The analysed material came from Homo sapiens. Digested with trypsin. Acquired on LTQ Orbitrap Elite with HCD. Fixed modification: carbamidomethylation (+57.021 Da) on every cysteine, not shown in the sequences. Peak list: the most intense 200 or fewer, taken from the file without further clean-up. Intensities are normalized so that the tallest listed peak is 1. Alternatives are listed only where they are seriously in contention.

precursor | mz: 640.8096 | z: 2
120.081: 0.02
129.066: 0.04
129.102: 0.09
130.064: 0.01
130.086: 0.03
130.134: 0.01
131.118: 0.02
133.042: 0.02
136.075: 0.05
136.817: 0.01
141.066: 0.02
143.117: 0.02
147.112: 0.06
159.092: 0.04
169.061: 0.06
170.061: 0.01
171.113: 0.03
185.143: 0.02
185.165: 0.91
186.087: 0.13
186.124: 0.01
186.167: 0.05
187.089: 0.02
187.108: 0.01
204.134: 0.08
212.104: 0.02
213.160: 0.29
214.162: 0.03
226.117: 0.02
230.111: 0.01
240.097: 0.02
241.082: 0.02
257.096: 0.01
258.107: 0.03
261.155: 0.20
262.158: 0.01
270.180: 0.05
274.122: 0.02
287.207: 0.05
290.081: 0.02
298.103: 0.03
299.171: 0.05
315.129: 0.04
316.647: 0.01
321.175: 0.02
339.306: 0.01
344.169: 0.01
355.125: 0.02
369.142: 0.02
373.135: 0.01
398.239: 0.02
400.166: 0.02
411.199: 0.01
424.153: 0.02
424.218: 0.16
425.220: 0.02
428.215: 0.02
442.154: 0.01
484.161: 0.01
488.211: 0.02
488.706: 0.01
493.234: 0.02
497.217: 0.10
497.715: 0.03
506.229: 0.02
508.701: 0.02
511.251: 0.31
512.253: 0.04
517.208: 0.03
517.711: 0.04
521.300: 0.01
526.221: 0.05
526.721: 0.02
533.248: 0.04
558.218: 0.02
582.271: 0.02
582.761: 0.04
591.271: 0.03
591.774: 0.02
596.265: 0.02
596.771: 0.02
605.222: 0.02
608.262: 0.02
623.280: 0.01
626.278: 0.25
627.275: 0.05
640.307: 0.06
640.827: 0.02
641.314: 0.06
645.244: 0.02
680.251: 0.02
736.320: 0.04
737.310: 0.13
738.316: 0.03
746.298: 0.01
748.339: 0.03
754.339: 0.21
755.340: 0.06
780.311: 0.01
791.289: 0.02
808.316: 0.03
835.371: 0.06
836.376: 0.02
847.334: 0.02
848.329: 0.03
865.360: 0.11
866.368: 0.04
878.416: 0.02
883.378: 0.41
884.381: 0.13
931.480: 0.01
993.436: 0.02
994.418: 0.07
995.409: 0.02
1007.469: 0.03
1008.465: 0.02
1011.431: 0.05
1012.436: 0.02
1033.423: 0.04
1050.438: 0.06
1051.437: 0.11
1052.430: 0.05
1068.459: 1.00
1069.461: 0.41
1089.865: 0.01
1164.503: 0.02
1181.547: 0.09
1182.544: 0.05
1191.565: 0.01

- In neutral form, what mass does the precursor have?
  1279.605 Da; that is (m/z − 1.00728) times 2.

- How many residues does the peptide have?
  Peptide length = 12 residues.

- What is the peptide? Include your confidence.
  VLGQEQDSYGGK
Reliability: 0.99
Other candidates: n/a

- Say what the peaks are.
  y1-H2O (129.102), y1-NH3 (130.086), immonium Y (136.075), internal-LG-CO (143.117), y1 (147.112), internal-LG (171.113), a2 (185.165), internal-GQ (186.087), y2-H2O (186.124), a2 isotope (186.167), internal-GQ isotope (187.089), y2-NH3 (187.108), y2 (204.134), b2 (213.160), b2 isotope (214.162), internal-QE-CO (230.111), internal-QE-H2O (240.097), internal-QE (258.107), y3 (261.155), y3 isotope (262.158), b3 (270.180), internal-LGQ (299.171), internal-GQE (315.129), internal-EQD-H2O (355.125), internal-EQD (373.135), b4 (398.239), y4 (424.218), y4 isotope (425.220), internal-LGQE (428.215), y9-H2O++ (497.217), y9-H2O++ isotope (497.715), y5 (511.251), y5 isotope (512.253), y10-NH3++ (526.221), y10-NH3++ isotope (526.721), y11-H2O++ (582.271), y11-NH3++ (582.761), y11++ (591.271), y11++ isotope (591.774), y6-H2O (608.262), y6 (626.278), y7-H2O (736.320), y7-NH3 (737.310), y7-NH3 isotope (738.316), y7 (754.339), y7 isotope (755.340), y8-H2O (865.360), y8-H2O isotope (866.368), y8 (883.378), y8 isotope (884.381), y9-H2O (993.436), y9-NH3 (994.418), y9 (1011.431), y9 isotope (1012.436), y10-NH3 (1051.437), y10 (1068.459), y10 isotope (1069.461), y11 (1181.547), y11 isotope (1182.544)

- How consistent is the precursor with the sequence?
  The calculated m/z is 640.8095, so the error is +0.2 ppm.

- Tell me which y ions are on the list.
  y1, y2, y3, y4, y5, y6, y7, y8, y9, y10 and y11.